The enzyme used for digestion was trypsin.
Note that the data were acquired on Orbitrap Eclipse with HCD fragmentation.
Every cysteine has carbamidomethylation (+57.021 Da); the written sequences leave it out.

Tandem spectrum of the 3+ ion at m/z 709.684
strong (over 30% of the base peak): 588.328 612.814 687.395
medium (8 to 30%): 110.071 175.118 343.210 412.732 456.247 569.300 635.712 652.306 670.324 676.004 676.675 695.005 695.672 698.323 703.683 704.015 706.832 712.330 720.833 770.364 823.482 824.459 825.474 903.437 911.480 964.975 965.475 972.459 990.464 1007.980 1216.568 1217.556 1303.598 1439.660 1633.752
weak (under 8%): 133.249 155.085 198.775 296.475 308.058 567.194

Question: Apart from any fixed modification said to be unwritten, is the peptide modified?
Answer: No modifications to list.

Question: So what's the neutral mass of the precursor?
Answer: It is 2126.030 Da, since (m/z − 1.00728) × 3 gives that value.

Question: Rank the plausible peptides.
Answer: TPTNARFDSPESHVGVAWR (firm)

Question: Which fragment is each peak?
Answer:
ion	m/z
y5	588.328
y6	687.395
y11++	612.814
b11	1216.568
b8	903.437
y18+++	676.004
y7++	412.732
prec-NH3+++	704.015
b14++	770.364
b12	1303.598
b13++	720.833
b9-H2O	972.459
imm H	110.071
y17++ isotope	965.475
y7	824.459
y8	911.480
y1	175.118
b9	990.464
y17++	964.975
y10++	569.300
b12++	652.306
prec-H2O+++	703.683
y8++	456.247
y12++	670.324